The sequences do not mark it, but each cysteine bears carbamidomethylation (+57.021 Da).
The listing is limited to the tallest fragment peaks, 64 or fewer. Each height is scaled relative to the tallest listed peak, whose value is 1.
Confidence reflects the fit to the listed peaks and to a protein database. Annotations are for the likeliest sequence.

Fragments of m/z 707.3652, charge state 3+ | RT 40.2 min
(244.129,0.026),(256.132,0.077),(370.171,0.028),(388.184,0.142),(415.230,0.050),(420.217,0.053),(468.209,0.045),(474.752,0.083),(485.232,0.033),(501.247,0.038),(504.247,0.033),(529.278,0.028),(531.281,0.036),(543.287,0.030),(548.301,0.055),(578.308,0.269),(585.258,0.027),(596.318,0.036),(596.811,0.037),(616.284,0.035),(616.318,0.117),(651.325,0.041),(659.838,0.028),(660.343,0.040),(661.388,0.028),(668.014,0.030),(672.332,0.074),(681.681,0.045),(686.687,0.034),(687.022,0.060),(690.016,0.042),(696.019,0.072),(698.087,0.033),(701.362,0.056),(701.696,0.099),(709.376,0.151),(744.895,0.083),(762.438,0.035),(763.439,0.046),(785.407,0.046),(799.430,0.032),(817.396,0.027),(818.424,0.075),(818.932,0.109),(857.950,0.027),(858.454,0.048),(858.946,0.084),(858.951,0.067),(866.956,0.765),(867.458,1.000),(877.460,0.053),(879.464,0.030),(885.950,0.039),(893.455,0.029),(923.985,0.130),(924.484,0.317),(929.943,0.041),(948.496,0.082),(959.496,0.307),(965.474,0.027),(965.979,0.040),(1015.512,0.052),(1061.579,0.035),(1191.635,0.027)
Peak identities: y2-H2O = 244.129 | b3-H2O = 256.132 | b4-H2O = 370.171 | b4 = 388.184 | int PFAV = 415.230 | b5-NH3 = 468.209 | y9++ = 474.752 | b5 = 485.232 | y5-NH3 = 531.281 | int PFAVQ = 543.287 | y5 = 548.301 | y17+++ = 616.318 | y12-NH3++ = 651.325 | y12++ = 659.838 | y12++ M+1 = 660.343 | y6 = 661.388 | int PFAVQE = 672.332 | precursor-H2O+++ = 701.362 | precursor-NH3+++ = 701.696 | y13++ = 709.376 | y14++ = 744.895 | y7 = 762.438 | y15++ = 818.424 | y15++ M+1 = 818.932 | y16-H2O++ = 857.950 | y16-NH3++ = 858.454 | y16-NH3++ M+1 = 858.951 | y16++ = 866.956 | y16++ M+1 = 867.458 | y8 = 877.460 | b17++ = 879.464 | y17++ = 923.985 | y9 = 948.496 | y18++ = 959.496 | y10 = 1061.579
What it could be:
1. TTANPFAVQEIADTLKGTDK (99%)
Modified residues: none; Chemical formula: C92H150N24O33; Theoretical neutral mass: 2119.0797 Da; Mass error: -2.8 ppm; Matched intensity: 71%; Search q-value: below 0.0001; Precursor neutral mass: 2119.074 Da

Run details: Source organism: Flavobacterium sp. F52. Cultures harvested at mid-late growth, lysed by boiling in LDS buffer, single SDS-PAGE gel band excised, reduced/alkylated, trypsin digested; nanoLC-ESI-MS/MS on Orbitrap Fusion, 60 min gradient, 25 cm column; MaxQuant LFQ. Recorded for this sample: material: whole cells; medium: minimal A medium with glucose. Protease: trypsin. The data come from Orbitrap Fusion.